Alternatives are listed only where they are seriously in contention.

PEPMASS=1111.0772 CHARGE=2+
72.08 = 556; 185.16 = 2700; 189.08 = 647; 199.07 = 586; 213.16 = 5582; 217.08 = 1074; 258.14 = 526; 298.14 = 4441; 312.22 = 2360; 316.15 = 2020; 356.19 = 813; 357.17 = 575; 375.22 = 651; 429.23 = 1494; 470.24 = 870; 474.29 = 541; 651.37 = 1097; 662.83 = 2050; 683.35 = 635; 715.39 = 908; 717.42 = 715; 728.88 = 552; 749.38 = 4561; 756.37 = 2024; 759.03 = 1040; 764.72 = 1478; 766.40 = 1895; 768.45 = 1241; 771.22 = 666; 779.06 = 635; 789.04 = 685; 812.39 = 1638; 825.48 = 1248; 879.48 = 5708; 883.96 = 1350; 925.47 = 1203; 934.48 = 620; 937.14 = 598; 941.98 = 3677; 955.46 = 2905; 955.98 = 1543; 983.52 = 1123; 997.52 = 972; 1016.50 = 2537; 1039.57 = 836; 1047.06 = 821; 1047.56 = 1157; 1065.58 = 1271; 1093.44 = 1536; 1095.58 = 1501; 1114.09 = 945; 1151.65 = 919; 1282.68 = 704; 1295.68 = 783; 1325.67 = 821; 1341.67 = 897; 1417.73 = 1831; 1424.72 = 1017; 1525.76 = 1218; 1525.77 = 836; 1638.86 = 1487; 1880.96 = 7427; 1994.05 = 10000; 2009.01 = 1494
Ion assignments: 185.16 = a2, 213.16 = b2, 258.14 = y2-18, 312.22 = b3, 316.15 = int(SVE), 375.22 = y3, 429.23 = int(ESVI), 651.37 = y5, 749.38 = y6-17, 766.40 = y6, 879.48 = y7, 955.46 = y17(2+), 1047.56 = y9-18, 1065.58 = y9, 1295.68 = y11, 1424.72 = y12, 2009.01 = y18
Leading candidate: VIVPSDSVETESVIDYLVEK, probability 0.90
Mods: none; Chemical formula: C99H161N21O36; Error: -0.7 ppm; Explained intensity: 34%; Bond coverage: 9 of 19; Observed mass: 2220.140 Da; Residues the ladder does not order: V1-I2, P4-V8, T10-E11, S12-V13, Y16-L17, V18-K20

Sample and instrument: Organism: Cuniculiplasma divulgatum. Cells bead-beaten in ammonium bicarbonate with protease inhibitors; RapiGest denaturation, DTT/iodoacetamide, overnight trypsin digestion; glycophosphorylase B standard spiked; nanoACQUITY UPLC with SYNAPT G2-Si label-free quantification. The sample: strain: S5 (JCM 30642T); material: cells; medium: modified DSMZ medium 88. Proteins were digested with trypsin.